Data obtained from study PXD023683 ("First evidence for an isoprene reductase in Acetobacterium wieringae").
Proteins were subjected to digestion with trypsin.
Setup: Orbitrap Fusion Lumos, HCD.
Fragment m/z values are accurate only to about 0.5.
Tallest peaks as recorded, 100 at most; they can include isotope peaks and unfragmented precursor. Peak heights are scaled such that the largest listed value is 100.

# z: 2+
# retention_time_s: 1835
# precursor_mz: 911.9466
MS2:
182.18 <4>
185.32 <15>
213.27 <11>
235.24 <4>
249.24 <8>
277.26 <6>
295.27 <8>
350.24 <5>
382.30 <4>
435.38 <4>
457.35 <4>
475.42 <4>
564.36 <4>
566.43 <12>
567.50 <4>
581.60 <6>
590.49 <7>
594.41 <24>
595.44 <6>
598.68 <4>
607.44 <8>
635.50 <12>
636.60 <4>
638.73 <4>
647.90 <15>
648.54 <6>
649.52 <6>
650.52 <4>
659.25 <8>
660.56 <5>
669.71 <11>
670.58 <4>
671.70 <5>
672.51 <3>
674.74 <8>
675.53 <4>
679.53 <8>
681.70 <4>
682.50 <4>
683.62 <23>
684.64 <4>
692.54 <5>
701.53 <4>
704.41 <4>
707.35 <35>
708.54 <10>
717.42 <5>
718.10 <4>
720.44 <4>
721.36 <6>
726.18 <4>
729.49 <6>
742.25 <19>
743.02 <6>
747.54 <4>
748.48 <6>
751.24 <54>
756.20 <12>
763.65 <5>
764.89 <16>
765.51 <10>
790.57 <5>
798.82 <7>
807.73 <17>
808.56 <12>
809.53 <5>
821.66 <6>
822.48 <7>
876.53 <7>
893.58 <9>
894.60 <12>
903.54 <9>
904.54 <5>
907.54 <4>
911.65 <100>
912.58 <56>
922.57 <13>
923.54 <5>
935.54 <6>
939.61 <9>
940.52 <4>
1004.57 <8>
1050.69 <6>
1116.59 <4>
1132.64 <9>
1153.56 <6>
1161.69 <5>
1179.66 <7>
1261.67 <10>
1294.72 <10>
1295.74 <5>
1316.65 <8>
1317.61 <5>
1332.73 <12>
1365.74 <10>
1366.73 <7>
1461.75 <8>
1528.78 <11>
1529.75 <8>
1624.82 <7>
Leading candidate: LVEDHITNKEDAYIY (0.99)
Modifications: none
Monoisotopic mass: 1821.8785 Da
Precursor mass error: +0.1 ppm
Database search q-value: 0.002
Peptide ends: one end was not made by the enzyme
Labelled peaks: 182.18 -> y1 +Y, 295.27 -> y2 +I, 1116.59 -> y9, 1366.73 -> y11 +HI, 213.27 -> b2 +LV, 457.35 -> b4 +ED, 594.41 -> b5 +H, 707.35 -> b6 +I, 922.57 -> b8 +TN, 1050.69 -> b9 +K, 1179.66 -> b10 +E, 590.49 -> b10^2+, 1294.72 -> b11 +D, 1365.74 -> b12 +A, 683.62 -> b12^2+, 1528.78 -> b13 +Y, 821.66 -> b14^2+ +I, 277.26 -> y2-18, 790.57 -> b7-18, 1161.69 -> b10-18, 1624.82 -> b14-17, 185.32 -> a2, 566.43 -> a5, 679.53 -> a6, 894.60 -> a8, 595.44 -> b5 13C, 708.54 -> b6 13C, 923.54 -> b8 13C, 1295.74 -> b11 13C, 1529.75 -> b13 13C